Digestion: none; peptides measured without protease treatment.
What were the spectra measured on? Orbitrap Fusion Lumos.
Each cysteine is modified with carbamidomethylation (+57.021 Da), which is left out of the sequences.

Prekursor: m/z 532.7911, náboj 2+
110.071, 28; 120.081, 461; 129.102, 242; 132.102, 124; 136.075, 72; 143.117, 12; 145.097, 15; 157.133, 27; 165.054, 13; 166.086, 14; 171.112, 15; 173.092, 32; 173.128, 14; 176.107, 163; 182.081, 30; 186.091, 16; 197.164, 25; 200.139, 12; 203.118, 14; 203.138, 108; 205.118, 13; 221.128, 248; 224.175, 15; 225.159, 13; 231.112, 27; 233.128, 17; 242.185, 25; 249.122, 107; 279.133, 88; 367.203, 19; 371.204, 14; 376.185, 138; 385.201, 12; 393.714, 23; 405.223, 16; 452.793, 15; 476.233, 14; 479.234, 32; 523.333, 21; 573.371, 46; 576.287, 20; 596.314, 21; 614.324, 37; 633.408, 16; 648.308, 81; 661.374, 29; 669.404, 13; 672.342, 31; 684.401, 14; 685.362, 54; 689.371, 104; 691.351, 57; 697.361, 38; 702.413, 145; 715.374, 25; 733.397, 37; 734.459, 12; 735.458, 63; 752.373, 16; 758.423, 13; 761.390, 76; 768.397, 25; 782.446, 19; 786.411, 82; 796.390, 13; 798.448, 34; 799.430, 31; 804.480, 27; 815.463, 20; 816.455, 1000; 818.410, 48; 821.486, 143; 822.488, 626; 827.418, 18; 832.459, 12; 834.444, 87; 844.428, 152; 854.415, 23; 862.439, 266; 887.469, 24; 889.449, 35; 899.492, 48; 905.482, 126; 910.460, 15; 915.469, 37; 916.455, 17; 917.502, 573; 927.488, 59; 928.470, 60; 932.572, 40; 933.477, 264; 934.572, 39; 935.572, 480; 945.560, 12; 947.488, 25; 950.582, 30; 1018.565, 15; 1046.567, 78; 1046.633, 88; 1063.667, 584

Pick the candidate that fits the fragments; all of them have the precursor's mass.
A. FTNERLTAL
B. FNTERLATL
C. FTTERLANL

It is A, FTNERLTAL. Ion types: b and y; matched: 11 for A, 7 for B and 5 for C.

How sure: confident
Fragment assignments:
- imm. F, 120.081
- y1, 132.102
- TA-CO internal, 145.097
- TA internal, 173.092
- y2, 203.138
- a2, 221.128
- b2-H2O, 231.112
- b2, 249.122
- y5, 573.371
- b5, 648.308
- y6-H2O, 684.401
- y6, 702.413
- a6, 733.397
- b6, 761.390
- y7-H2O, 798.448
- y7-NH3, 799.430
- y7, 816.455
- a7, 834.444
- b7-H2O, 844.428
- b7, 862.439
- y8-H2O, 899.492
- a8, 905.482
- b8-H2O, 915.469
- b8-NH3, 916.455
- y8, 917.502
- b8, 933.477